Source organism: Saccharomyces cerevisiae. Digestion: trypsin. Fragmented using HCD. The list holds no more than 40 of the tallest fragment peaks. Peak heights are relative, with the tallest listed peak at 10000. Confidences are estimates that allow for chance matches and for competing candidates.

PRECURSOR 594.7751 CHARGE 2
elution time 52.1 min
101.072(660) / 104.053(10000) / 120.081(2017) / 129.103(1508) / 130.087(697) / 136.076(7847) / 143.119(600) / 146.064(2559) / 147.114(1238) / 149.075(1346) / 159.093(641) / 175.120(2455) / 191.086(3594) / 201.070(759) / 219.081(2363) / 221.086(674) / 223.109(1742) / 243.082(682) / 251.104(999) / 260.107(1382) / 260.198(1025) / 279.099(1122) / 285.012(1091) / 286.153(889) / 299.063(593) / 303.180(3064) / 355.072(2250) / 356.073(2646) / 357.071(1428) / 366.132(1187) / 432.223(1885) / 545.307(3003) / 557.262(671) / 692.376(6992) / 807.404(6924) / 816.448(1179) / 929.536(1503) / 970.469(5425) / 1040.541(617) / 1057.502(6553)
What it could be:
  MSYDFLEQR - 99%
Modifications: none; Error: +6.3 ppm; Matched intensity: 74%; Bonds covered: 8 of 8; Source protein: Large ribosomal subunit protein mL38 (MRPL35, Q06678); Residues: 76-84; Species: Saccharomyces cerevisiae; Precursor neutral mass: 1187.536 Da; Order not shown by the fragments: none
Labelled peaks:
101.072(660) <imm. Q> / 104.053(10000) <imm. M> / 120.081(2017) <imm. F> / 129.103(1508) <?> / 130.087(697) <?> / 136.076(7847) <imm. Y> / 143.119(600) <?> / 146.064(2559) <?> / 147.114(1238) <?> / 149.075(1346) <?> / 159.093(641) <?> / 175.120(2455) <y(1)> / 191.086(3594) <a(2)> / 201.070(759) <b(2)-18> / 219.081(2363) <b(2)> / 221.086(674) <?> / 223.109(1742) <internal-SY-28> / 243.082(682) <?> / 251.104(999) <internal-SY> / 260.107(1382) <?> / 260.198(1025) <?> / 279.099(1122) <internal-YD> / 285.012(1091) <?> / 286.153(889) <y(2)-17> / 299.063(593) <?> / 303.180(3064) <y(2)> / 355.072(2250) <?> / 356.073(2646) <?> / 357.071(1428) <?> / 366.132(1187) <internal-SYD> / 432.223(1885) <y(3)> / 545.307(3003) <y(4)> / 557.262(671) <?> / 692.376(6992) <y(5)> / 807.404(6924) <y(6)> / 816.448(1179) <?> / 929.536(1503) <?> / 970.469(5425) <y(7)> / 1040.541(617) <?> / 1057.502(6553) <y(8)>